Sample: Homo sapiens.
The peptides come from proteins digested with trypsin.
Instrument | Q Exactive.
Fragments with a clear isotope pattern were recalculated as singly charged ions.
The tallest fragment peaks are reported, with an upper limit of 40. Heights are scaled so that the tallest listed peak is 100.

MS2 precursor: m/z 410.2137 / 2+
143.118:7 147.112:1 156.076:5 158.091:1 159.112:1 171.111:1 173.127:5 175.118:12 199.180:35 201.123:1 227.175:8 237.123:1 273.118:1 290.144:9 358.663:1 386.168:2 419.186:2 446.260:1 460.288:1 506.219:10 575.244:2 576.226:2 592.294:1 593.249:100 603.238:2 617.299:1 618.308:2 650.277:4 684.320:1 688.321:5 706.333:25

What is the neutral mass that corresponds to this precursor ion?
818.413 Da, from (m/z − 1.00728) × 2.

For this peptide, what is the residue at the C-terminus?
Arginine, symbol R.

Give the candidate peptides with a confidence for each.
LLSSEDR
Certainty: 99%

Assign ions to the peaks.
158.09 (y1-17), 173.13 (int LS-28), 175.12 (y1), 199.18 (a2), 201.12 (int LS), 227.18 (b2), 273.12 (y2-17), 290.14 (y2), 419.19 (y3), 506.22 (y4), 575.24 (y5-18), 576.23 (y5-17), 593.25 (y5), 688.32 (y6-18), 706.33 (y6)

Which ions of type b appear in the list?
b2.